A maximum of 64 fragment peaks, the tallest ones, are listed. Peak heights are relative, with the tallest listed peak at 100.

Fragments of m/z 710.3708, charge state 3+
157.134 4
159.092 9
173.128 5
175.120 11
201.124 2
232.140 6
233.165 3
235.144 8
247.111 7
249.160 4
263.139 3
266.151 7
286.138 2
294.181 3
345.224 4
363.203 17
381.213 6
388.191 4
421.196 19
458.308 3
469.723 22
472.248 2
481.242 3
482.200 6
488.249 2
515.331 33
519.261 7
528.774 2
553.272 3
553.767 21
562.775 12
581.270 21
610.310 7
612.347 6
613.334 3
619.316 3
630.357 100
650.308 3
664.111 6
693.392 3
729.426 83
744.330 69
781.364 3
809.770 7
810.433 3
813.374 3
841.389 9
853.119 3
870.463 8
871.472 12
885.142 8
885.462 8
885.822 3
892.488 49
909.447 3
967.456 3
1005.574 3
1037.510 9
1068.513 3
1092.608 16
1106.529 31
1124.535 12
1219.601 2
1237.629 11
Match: SQEHVYPPVSLYVDGILGR (near certain, 99%)
Formula: C97H149N25O29 | Calculated mass: 2128.0953 Da | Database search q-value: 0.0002 | Stretches of unproven order: S1-H4
Ions assigned:
mz,ion
175.120,y1
232.140,y2
345.224,y3
458.308,y4
515.331,y5
630.357,y6
729.426,y7
892.488,y8
1005.574,y9
1092.608,y10
693.392,y13++
482.200,b4
581.270,b5
744.330,b6
841.389,b7
421.196,b7++
469.723,b8++
1037.510,b9
519.261,b9++
1124.535,b10
562.775,b10++
1237.629,b11
619.316,b11++
612.347,y6-H2O
613.334,y6-NH3
1106.529,b10-H2O
553.767,b10-H2O++
1219.601,b11-H2O
610.310,b11-H2O++
553.272,a5
173.128,int SL-CO
201.124,int SL
235.144,int VY-CO
263.139,int VY
286.138,int DGI
294.181,int PPV
381.213,int PPVS

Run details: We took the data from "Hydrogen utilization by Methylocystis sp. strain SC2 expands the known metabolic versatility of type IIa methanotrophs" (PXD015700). The material is from Methylocystis hydrogenophila. The sample: strain: SC2; material: cells. Protease for the digest: trypsin. Spectra from Q Exactive.